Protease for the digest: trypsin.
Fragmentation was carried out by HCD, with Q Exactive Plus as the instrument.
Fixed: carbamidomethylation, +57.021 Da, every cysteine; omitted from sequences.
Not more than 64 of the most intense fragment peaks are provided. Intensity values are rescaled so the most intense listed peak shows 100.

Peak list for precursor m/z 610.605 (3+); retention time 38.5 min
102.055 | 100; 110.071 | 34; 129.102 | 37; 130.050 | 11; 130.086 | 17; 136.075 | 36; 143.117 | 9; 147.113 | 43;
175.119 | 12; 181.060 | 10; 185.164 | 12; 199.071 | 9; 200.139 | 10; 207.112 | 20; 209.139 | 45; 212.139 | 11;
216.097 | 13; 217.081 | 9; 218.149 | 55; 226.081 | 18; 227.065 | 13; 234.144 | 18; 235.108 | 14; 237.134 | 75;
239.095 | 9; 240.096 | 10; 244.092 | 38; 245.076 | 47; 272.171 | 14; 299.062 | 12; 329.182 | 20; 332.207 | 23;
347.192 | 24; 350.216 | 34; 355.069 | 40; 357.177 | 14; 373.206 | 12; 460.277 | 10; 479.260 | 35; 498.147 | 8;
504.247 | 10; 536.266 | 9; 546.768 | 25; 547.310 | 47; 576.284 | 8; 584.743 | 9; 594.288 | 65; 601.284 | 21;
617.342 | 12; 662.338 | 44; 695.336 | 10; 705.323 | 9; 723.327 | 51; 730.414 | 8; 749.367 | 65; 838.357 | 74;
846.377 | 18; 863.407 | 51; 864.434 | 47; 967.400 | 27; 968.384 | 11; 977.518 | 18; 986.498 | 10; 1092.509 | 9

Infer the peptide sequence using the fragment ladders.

Given a precursor m/z of 610.605 and a charge of 3+, the neutral mass equals 1828.793 Da.

From the C-terminus, the y series, with water plus one proton (19.018) as its origin:
y1 147.113: +128.095 = K
y2 218.149: +71.036 = A
y3 347.192: +129.043 = E
y4 460.277: +113.085 = L/I
y5 547.310: +87.033 = S
y6 662.338: +115.028 = D
y7 749.367: +87.029 = S
y8 863.407: +114.040 = N
From the last y ion to the whole peptide (MH+): 966.39 = a gap that this step does not resolve

b series read N-terminus first; origin at a proton (1.007):
b2 237.134: +236.127 = perhaps H + V (order unknown)
b3 350.216: +113.082 = L/I
b4 479.260: +129.044 = E
b5 594.288: +115.028 = D
b6 723.327: +129.039 = E
b7 838.357: +115.030 = D
b8 967.400: +129.043 = E

From these steps alone: [gap 236.127]LEDEDENSDSLEAK. Any L could be I.

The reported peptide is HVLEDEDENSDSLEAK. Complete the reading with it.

236.127: HV, 236.127 by calculation
The whole peptide comes to 1828.796 Da, against 1828.793 measured.

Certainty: almost certain
Assigned peaks:
147.113 → y1 +K
218.149 → y2 +A
347.192 → y3 +E
460.277 → y4 +L
547.310 → y5 +S
662.338 → y6 +D
749.367 → y7 +S
863.407 → y8 +N
237.134 → b2 +HV
350.216 → b3 +L
479.260 → b4 +E
594.288 → b5 +D
723.327 → b6 +E
838.357 → b7 +D
967.400 → b8 +E
584.743 → b10^2 +NS
129.102 → y1-H2O
130.086 → y1-NH3
200.139 → y2-H2O
329.182 → y3-H2O
846.377 → y8-NH3
332.207 → b3-H2O
576.284 → b5-H2O
705.323 → b6-H2O
209.139 → a2
695.336 → a6
216.097 → internal EN-CO
217.081 → internal ED-CO
226.081 → internal EN-H2O
227.065 → internal ED-H2O
244.092 → internal EN
245.076 → internal ED
102.055 → immonium E
110.071 → immonium H